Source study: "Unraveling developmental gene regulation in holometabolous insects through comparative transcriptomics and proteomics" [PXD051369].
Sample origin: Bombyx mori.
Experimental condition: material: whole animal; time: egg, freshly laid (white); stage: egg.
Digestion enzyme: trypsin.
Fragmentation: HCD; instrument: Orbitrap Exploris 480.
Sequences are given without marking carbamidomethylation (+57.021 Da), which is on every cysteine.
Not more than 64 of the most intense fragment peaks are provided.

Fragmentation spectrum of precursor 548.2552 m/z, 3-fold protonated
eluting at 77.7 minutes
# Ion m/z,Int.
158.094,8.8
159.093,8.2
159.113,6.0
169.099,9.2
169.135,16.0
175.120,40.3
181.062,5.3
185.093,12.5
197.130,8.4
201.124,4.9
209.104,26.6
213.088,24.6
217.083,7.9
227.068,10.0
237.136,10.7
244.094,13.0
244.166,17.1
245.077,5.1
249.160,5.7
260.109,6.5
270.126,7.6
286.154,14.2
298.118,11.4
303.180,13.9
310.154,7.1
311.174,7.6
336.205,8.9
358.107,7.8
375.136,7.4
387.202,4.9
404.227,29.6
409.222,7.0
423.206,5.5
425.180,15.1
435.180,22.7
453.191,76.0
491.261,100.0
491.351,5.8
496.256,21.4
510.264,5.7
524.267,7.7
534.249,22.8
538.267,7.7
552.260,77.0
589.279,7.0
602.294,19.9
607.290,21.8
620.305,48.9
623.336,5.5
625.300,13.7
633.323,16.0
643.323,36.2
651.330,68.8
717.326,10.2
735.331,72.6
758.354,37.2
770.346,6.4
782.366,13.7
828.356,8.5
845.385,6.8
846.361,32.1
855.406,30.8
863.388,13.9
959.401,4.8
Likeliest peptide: AHTDISYPDFSAYR
Certainty: 0.99
Could also be: none found
Formula: C74H103N19O24 | Precursor mass error: +0.9 ppm | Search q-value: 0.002 | Species: Bombyx mori | Order not fixed by the main ion series: A1-H2, A12-Y13
Explained peaks: 158.094 [y1-17]; 175.120 [y1]; 209.104 [b2]; 310.154 [b3]; 409.222 [y3]; 425.180 [b4]; 496.256 [y4]; 538.267 [b5]; 607.290 [b6-18]; 625.300 [b6]; 643.323 [y5]; 758.354 [y6]; 770.346 [b7-18]; 855.406 [y7]